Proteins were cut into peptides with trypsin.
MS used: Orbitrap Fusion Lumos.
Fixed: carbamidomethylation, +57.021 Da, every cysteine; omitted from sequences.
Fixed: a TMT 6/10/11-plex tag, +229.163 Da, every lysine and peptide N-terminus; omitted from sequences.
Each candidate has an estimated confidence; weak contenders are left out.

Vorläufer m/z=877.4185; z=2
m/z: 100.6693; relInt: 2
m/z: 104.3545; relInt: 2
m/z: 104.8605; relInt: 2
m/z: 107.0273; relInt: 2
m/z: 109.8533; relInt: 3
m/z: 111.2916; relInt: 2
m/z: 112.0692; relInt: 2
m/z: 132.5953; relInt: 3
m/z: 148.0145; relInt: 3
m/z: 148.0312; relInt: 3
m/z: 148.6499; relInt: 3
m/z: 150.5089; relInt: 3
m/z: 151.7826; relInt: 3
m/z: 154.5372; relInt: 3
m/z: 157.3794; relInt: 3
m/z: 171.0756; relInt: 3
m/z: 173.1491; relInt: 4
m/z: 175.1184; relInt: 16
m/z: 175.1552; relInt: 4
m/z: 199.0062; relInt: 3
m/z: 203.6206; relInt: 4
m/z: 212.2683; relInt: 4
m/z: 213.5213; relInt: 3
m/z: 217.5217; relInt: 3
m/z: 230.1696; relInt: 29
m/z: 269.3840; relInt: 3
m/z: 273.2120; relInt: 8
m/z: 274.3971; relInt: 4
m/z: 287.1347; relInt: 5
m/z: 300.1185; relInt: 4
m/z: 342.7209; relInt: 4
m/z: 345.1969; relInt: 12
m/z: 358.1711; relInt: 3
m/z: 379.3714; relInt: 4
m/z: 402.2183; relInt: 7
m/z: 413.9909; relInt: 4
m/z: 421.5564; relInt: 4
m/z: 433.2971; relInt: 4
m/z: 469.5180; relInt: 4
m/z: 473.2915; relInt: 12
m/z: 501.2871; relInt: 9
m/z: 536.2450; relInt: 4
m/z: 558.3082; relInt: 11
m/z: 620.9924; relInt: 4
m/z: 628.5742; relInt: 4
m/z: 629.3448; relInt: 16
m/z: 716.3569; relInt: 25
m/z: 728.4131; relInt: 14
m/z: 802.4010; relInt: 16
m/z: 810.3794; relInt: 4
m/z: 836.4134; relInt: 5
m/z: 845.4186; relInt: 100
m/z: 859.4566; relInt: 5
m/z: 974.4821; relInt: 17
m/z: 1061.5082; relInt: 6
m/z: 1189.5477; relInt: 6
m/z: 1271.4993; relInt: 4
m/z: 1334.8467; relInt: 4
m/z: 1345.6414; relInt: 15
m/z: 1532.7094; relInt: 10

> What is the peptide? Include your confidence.
DGVGAVMDSM[Oxidation]ELER, almost certain, 99%

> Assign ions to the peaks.
175.12 [y1] | 345.20 [b1] | 402.22 [b2] | 501.29 [b3] | 558.31 [b4] | 629.34 [b5] | 728.41 [b6] | 859.46 [b7] | 974.48 [b8] | 1061.51 [b9] | 287.13 [y2-NH3] | 716.36 [y6-CH4SO] | 1189.55 [y11-CH4SO] | 1345.64 [y13-CH4SO] | 473.29 [a3] | 845.42 [prec-CH4SO^2] | 230.17 [cleaved tag]

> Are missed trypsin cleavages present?
Count: 0.